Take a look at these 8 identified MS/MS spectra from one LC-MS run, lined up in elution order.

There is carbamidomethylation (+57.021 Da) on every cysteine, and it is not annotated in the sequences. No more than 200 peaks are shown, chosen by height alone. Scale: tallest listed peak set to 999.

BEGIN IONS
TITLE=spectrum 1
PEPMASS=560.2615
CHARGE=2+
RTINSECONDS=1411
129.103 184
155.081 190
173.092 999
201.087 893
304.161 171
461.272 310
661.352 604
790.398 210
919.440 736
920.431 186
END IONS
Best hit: AEEEAESGGLK - 90%
Calculated monoisotopic mass: 1118.5091 Da; Precursor error: -0.6 ppm; Matched intensity: 88%; Observed mass: 1118.508 Da
Assigned peaks:
129.10	y1-H2O
173.09	a2
201.09	b2
461.27	y5
661.35	y7
790.40	y8
919.44	y9

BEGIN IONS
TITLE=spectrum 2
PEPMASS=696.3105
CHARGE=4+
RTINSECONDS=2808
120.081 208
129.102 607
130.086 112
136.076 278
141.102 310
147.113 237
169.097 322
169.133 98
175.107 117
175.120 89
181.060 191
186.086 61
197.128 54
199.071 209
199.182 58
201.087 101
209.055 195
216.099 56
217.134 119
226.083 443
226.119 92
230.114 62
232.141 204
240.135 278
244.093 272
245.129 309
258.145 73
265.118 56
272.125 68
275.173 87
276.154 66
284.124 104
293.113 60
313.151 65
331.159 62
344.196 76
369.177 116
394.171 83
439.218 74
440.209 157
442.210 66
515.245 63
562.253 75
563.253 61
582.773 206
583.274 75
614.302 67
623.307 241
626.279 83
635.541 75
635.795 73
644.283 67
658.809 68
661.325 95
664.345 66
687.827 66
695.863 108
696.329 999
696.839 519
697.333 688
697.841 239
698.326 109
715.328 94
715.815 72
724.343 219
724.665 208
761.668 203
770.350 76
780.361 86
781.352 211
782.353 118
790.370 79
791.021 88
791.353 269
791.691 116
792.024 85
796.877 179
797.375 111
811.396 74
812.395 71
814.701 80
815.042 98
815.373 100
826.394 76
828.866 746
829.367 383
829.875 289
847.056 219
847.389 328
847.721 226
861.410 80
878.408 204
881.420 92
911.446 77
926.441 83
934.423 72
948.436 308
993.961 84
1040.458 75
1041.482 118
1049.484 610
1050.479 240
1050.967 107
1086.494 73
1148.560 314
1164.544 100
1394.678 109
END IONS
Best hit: ENPAAEAADKEPEDKEM[+15.9949]TLEEYEK - 90%
Calculated monoisotopic mass: 2781.2175 Da; Precursor error: -1.6 ppm; Matched intensity: 34%; Observed mass: 2781.213 Da
Assigned peaks:
129.10	y1-H2O
130.09	y1-NH3
136.08	immonium Y
147.11	y1
216.10	a2
226.08	b2-H2O
240.14	internal-PAA
244.09	b2
258.15	y2-H2O
272.13	internal-AAE
276.15	y2
313.15	a3
369.18	internal-PAAE
394.17	b4-H2O
439.22	y3
635.54	y22^4
635.80	y22^4 iso1
715.82	y11^2
791.02	y20^3
814.70	y21^3
815.04	y21^3 iso1
815.37	y21^3 iso2
828.87	y13^2
829.37	y13^2 iso1
829.88	y13^2 iso2
847.06	y22^3
847.39	y22^3 iso1
847.72	y22^3 iso2
911.45	y7
948.44	y15-H2O^2
1040.46	y8-H2O

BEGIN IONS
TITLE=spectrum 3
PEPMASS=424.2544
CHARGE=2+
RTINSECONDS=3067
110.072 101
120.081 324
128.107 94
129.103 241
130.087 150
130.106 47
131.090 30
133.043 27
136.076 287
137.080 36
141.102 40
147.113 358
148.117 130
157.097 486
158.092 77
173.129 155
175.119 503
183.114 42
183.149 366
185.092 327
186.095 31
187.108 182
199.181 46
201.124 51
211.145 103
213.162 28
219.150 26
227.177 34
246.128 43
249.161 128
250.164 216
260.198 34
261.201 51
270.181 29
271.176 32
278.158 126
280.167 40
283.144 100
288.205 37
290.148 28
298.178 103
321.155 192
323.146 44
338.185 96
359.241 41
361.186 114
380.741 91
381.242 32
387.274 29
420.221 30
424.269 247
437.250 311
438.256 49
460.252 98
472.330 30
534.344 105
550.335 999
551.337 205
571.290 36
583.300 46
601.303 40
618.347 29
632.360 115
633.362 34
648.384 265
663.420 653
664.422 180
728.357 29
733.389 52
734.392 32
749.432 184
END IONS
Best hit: SPILVYR - 90%
Calculated monoisotopic mass: 846.4963 Da; Precursor error: -2.5 ppm; Matched intensity: 55%; Observed mass: 846.494 Da
Assigned peaks:
136.08	immonium Y
137.08	immonium Y iso1
157.10	a2
158.09	y1-NH3
175.12	y1
183.15	internal-PI-CO
185.09	b2
186.10	b2 iso1
199.18	internal-IL-CO
211.15	internal-PI
213.16	internal-LV
227.18	internal-IL
270.18	a3
280.17	b3-H2O
298.18	b3
321.16	y2-NH3
338.19	y2
380.74	y6^2
381.24	y6^2 iso1
420.22	y3-NH3
437.25	y3
438.26	y3 iso1
550.34	y4
551.34	y4 iso1
663.42	y5
664.42	y5 iso1
Probable second peptide in the scan: ANHFLVQVADR, 3+, precursor 423.89. Ions: y2 290.15, b3 323.15, y3 361.19, y4 460.25, b5 583.30

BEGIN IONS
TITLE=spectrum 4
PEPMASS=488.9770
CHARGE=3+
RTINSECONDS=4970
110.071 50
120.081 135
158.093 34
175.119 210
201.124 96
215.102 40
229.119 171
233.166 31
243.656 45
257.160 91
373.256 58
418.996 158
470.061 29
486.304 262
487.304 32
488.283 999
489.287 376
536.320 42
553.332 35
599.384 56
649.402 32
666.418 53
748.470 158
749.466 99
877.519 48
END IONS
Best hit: KPDVLITVLPTIR - 90%
Calculated monoisotopic mass: 1463.9076 Da; Precursor error: +1.1 ppm; Matched intensity: 23%; Observed mass: 1463.909 Da
Assigned peaks:
158.09	y1-NH3
175.12	y1
243.66	y4^2
486.30	y4
487.30	y4 iso1
553.33	b5
599.38	y5
649.40	b6-NH3
666.42	b6

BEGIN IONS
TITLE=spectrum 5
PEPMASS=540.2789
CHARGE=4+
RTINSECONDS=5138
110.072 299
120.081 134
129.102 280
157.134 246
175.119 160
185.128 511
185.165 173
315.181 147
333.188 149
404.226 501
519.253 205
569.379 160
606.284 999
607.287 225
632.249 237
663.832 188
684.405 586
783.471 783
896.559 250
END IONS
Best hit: HMDTFPQKLDLLLSDAASR - 90%
Calculated monoisotopic mass: 2157.0888 Da; Precursor error: -1.1 ppm; Matched intensity: 52%; Observed mass: 2157.086 Da
Assigned peaks:
110.07	immonium H
120.08	immonium F
175.12	y1
315.18	y3-H2O
333.19	y3
404.23	y4
519.25	y5
606.28	y6
607.29	y6 iso1
632.25	b5
663.83	b11^2

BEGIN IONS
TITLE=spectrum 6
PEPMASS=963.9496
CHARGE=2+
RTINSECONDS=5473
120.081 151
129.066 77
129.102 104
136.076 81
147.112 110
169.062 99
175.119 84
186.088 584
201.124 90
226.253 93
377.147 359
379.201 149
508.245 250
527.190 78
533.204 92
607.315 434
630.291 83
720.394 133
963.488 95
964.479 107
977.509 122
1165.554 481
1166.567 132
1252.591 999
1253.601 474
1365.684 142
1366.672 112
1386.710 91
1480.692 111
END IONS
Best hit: GQFNDISGMEQIVETMK - 99%
Calculated monoisotopic mass: 1925.8863 Da; Precursor error: -0.9 ppm; Matched intensity: 83%; Observed mass: 1925.885 Da
Assigned peaks:
120.08	immonium F
129.10	y1-H2O
147.11	y1
169.06	b2-NH3
186.09	b2
201.12	internal-IS
377.15	internal-FND
379.20	y3
508.25	y4
607.32	y5
720.39	y6
977.51	y8
1165.55	y10
1166.57	y10 iso1
1252.59	y11
1253.60	y11 iso1
1365.68	y12
1480.69	y13

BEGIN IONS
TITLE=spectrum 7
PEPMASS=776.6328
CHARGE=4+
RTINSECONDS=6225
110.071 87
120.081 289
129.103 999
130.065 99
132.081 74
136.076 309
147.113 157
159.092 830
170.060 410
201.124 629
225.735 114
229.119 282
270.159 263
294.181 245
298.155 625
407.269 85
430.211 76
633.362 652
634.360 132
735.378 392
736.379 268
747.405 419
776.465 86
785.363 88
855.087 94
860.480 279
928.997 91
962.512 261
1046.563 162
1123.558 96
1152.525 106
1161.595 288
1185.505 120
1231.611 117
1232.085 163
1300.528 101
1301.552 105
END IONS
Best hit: WKDIVDFDDHLDDISKDWLNPELFK - 90%
Calculated monoisotopic mass: 3102.4975 Da; Precursor error: +1.5 ppm; Matched intensity: 62%; Observed mass: 3102.502 Da
Assigned peaks:
110.07	immonium H
120.08	immonium F
129.10	y1-H2O
147.11	y1
159.09	immonium W
201.12	internal-IS
229.12	internal-DI
294.18	y2
298.16	b2-NH3
407.27	y3
430.21	b3
633.36	y5
634.36	y5 iso1
747.41	y6
1046.56	y8
1161.60	y9

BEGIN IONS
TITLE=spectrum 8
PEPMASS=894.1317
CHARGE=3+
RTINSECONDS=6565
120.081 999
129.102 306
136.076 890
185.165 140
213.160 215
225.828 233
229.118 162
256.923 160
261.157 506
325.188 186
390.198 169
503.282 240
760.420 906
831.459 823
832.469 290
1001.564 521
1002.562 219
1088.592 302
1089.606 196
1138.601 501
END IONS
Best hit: VLELNNNLIDYSGFSGLAGSLLENK - 90%
Calculated monoisotopic mass: 2679.3756 Da; Precursor error: -0.9 ppm; Matched intensity: 90%; Observed mass: 2679.373 Da
Assigned peaks:
120.08	immonium F
129.10	y1-H2O
136.08	immonium Y
185.17	a2
213.16	b2
229.12	internal-ID
261.16	y2
390.20	y3
503.28	y4
760.42	y7
831.46	y8
832.47	y8 iso1
1001.56	y10
1002.56	y10 iso1
1088.59	y11
1138.60	b10

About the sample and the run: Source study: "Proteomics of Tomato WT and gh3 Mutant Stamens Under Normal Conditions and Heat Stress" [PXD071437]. The sample was taken from Solanum lycopersicum. Sample details: strain: Micro-Tom; material: stamens from 10 mm floral buds. enzyme=trypsin. The instrument used was Q Exactive.